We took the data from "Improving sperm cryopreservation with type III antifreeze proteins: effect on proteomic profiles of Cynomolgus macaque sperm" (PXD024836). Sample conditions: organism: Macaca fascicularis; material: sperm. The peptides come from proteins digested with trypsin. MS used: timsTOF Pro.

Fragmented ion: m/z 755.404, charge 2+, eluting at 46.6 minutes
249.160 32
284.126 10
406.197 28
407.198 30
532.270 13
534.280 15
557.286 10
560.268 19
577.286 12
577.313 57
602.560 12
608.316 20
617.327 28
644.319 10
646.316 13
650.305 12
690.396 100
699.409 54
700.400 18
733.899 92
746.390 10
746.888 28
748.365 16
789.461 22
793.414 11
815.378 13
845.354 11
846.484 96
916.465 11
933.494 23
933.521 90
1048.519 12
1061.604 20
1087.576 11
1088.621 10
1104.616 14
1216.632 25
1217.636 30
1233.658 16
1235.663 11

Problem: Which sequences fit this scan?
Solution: YLEK[+43.0058]SGVLDTLTK, probability 90%

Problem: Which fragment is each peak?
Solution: 690.396 = y6; 846.484 = y8; 933.521 = y9; 577.313 = y5; 249.160 = a2; 1217.636 = y11-NH3 isotope; 617.327 = y11++; 406.197 = b3; 746.888 = precursor-NH3++; 1216.632 = y11-NH3; 933.494 = b8; 789.461 = y7; 560.268 = b4-NH3; 1233.658 = y11; 1104.616 = y10; 646.316 = b5-H2O; 577.286 = b4; 1048.519 = b9; 916.465 = b8-NH3

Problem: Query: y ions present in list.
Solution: y5, y6, y7, y8, y9, y10 and y11.

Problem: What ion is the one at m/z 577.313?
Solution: m/z 577.313 is due to y5, that is, the last 5 residues (DTLTK), charge 1+.

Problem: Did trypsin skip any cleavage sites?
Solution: None.

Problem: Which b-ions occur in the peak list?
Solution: b3, b4, b8 and b9.